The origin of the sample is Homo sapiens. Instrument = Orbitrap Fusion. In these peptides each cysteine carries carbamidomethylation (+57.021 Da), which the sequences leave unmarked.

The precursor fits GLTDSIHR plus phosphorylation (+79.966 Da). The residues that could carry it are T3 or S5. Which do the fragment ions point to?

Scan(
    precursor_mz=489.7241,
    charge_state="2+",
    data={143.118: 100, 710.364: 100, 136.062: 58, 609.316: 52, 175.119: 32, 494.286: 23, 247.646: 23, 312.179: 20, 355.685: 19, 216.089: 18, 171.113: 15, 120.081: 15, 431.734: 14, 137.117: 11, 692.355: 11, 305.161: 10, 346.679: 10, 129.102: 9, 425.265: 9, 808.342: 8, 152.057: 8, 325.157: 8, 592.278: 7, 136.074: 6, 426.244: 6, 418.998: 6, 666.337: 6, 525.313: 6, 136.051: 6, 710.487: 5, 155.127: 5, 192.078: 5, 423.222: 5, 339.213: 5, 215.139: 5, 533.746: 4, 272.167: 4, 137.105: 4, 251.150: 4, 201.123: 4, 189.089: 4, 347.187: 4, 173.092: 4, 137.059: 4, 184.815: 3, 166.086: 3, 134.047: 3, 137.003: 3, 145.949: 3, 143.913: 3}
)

Putting the modification on S5 matches b3 at 272.167 and y4 at 592.278; putting it on T3 does not. The peptide is GLTDS[+79.9663]IHR, with the modification on S5.

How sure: almost certain, 99%
Ions assigned: 143.118 [a2], 171.113 [b2], 175.119 [y1], 215.139 [int(LT)], 247.646 [y4-98^2], 251.150 [int(IH)], 272.167 [b3], 305.161 [y5-98^2], 312.179 [y2], 355.685 [y6-98^2], 425.265 [y3], 494.286 [y4-98], 592.278 [y4], 609.316 [y5-98], 710.364 [y6-98], 808.342 [y6]